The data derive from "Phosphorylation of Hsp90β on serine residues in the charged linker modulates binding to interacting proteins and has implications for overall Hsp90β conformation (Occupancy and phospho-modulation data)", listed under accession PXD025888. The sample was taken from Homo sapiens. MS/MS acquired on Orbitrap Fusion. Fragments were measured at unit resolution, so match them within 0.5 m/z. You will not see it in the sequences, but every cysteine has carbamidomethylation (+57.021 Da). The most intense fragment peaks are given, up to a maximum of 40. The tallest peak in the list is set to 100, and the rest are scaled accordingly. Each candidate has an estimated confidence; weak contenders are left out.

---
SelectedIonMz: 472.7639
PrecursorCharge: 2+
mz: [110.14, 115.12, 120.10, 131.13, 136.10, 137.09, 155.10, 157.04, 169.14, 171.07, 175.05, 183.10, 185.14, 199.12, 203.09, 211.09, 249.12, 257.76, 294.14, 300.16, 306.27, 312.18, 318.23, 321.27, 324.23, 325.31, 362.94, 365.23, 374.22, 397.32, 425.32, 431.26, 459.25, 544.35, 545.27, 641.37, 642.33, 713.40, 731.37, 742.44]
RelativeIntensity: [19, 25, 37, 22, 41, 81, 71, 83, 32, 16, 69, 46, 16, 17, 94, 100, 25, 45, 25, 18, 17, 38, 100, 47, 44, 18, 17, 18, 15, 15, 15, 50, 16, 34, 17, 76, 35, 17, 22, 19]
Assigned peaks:
318.23  y2
203.09  b2
137.09  y1-H2O
641.37  y5
155.10  y1
175.05  a2
431.26  y3
321.27  y5²⁺
136.10  imm(Y)
642.33  y5 13C
544.35  y4
742.44  y6
300.16  y2-H2O
185.14  b2-H2O
Assignment: SDTPLIYK(+8.01), almost certain, 99%
Modifications: a heavy SILAC label on K8
Chemical formula: C37[13C]6H69N7[15N]2O14
Theoretical neutral mass: 943.5106 Da
Error: +2.8 ppm
Intensity explained: 50%
Bond coverage: 6 of 7
Protein match: Isoleucine--tRNA ligase, cytoplasmic (IARS1, P41252)
Position in protein: 403-410
Neutral mass: 943.513 Da